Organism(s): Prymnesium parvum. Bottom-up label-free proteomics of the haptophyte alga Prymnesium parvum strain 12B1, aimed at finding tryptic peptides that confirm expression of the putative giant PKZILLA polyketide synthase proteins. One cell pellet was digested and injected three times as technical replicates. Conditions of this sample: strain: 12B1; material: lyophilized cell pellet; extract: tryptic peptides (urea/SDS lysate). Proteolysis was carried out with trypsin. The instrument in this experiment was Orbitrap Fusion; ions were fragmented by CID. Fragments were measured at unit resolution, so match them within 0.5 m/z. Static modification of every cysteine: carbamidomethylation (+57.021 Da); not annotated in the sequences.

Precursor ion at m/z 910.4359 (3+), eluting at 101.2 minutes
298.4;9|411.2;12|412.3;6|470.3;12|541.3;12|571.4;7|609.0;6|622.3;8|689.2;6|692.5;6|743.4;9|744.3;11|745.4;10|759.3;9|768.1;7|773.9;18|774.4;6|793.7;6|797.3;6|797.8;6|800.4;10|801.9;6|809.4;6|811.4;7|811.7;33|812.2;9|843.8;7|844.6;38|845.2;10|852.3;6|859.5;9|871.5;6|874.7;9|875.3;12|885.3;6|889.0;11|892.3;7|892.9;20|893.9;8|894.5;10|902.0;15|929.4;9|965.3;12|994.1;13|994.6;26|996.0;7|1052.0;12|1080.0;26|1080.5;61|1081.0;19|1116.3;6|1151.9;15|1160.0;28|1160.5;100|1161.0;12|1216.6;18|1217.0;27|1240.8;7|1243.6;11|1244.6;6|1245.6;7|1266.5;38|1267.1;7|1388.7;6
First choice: VVVLCGDGCLQEGVANEAVAFAGHEK - 99%
Molecular formula: C116H185N33O39S2
Calculated mass: 2728.2949 Da
Matched intensity: 54%
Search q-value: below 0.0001
Protein match: Transketolase (AB1Y20_001619, A0AB34K965)
Residues: 195-220
Organism: Prymnesium parvum
Neutral mass: 2728.286 Da
Order not fixed by the main ion series: L10-V14, A15-E17, A18-V19, A20-F21, G23-K26
Fragment assignments: 298.4 -> b3, 411.2 -> b4, 470.3 -> y4, 541.3 -> y5, 571.4 -> b5, 622.3 -> y12^2+, 743.4 -> b7, 744.3 -> b14^2+, 759.3 -> y7, 773.9 -> y22^3+, 800.4 -> b8, 811.7 -> y23^3+, 844.6 -> y24^3+, 885.3 -> y17^2+, 929.4 -> y9, 965.3 -> y18^2+, 994.1 -> y19^2+, 1052.0 -> y20^2+, 1080.5 -> y21^2+, 1160.5 -> y22^2+, 1217.0 -> y23^2+, 1243.6 -> y12, 1244.6 -> y12 13C, 1266.5 -> y24^2+